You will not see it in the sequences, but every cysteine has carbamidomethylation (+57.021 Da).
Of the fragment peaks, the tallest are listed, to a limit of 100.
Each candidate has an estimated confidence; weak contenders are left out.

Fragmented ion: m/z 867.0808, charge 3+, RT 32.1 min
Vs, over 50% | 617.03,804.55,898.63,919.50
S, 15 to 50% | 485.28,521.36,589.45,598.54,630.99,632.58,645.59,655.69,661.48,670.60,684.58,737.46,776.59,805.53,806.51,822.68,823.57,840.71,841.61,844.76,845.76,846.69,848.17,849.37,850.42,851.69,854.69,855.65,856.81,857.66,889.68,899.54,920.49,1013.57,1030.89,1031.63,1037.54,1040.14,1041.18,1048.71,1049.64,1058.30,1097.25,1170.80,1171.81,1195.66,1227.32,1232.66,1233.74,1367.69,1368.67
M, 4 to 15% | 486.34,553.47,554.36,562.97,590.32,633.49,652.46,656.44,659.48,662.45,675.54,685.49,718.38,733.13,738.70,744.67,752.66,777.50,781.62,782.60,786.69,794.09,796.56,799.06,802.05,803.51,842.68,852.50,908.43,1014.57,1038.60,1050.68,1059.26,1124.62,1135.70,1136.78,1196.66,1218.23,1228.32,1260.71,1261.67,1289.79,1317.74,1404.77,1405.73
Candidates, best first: {"AGEARPGPTAESAS(fo)GPSEDPSVNFLK": "medium", "AGEARPGPTAESASGPS(fo)EDPSVNFLK": "very low"}
Observed mass: 2598.221 Da
Fragment matches (first sequence): 521.36 = y4 | 804.55 = y7 | 919.50 = y8 | 1232.66 = y11 | 617.03 = y11^2 | 1289.79 = y12 | 645.59 = y12^2 | 1404.77 = y13 | 1058.30 = y21^2 | 485.28 = b5 | 908.43 = b10 | 1037.54 = b11 | 1124.62 = b12 | 562.97 = b12^2 | 1195.66 = b13 | 598.54 = b13^2 | 1367.69 = b15 | 684.58 = b15^2 | 733.13 = b16^2 | 776.59 = b17^2 | 840.71 = b18^2 | 898.63 = b19^2 | 1040.14 = b22^2 | 1097.25 = b23^2 | 1170.80 = b24^2 | 718.38 = b8-18 | 1227.32 = b25^2 or y24-18^2 | 486.34 = b5 iso1 | 805.53 = y7 iso1 | 920.49 = y8 iso1 | 1038.60 = b11 iso1 | 1196.66 = b13 iso1 | 1368.67 = b15 iso1 | 1405.73 = y13 iso1

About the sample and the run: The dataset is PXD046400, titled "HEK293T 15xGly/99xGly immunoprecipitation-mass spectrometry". Organism of origin: Homo sapiens. Sample conditions: strain: HEK293T; material: cells; extract: anti-HA immunoprecipitate. The peptides come from proteins digested with trypsin. Acquired on LTQ Orbitrap Elite with CID. Expect fragment mass errors of up to 0.5 m/z.